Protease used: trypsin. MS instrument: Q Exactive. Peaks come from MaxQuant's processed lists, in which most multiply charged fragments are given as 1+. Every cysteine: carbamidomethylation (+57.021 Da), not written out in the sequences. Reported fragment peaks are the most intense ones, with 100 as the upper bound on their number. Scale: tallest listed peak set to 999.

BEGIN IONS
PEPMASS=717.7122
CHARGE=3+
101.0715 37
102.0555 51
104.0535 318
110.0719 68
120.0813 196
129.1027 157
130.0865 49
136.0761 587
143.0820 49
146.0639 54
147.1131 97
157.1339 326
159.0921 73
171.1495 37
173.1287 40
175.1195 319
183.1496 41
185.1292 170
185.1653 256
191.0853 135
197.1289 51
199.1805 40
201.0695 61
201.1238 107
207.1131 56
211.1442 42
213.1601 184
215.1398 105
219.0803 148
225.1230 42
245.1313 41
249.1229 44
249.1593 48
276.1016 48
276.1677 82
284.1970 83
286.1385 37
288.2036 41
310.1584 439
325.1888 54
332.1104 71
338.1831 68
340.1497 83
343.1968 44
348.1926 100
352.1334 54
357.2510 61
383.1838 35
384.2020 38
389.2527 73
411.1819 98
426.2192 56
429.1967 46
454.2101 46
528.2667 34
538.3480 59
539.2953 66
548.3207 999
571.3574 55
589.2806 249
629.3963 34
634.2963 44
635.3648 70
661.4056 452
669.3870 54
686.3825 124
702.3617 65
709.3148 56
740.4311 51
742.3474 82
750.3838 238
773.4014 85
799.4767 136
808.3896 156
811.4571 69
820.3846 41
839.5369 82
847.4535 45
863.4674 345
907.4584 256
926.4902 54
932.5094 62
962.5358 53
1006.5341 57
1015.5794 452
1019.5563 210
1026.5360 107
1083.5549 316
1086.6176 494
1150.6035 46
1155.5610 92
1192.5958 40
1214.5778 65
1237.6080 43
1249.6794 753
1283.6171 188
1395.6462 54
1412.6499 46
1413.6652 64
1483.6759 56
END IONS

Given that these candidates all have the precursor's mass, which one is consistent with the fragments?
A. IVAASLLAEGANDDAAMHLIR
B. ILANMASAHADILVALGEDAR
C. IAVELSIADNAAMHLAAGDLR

Result: A, IVAASLLAEGANDDAAMHLIR. b and y ion matches: 13 for A, 1 for B and 5 for C.

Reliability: secure, 99%
Fragment matches: [(175.1195, "y1"), (104.0535, "imm(M)"), (185.1653, "a2"), (1283.6171, "y12"), (213.1601, "b2"), (1155.5610, "y10"), (284.1970, "b3"), (742.3474, "y14++"), (811.4571, "y7"), (110.0719, "imm(H)"), (1413.6652, "y13 13C"), (538.3480, "y4"), (669.3870, "y5"), (926.4902, "y8"), (1395.6462, "y13-NH3"), (102.0555, "imm(E)"), (740.4311, "y6"), (1412.6499, "y13"), (288.2036, "y2")]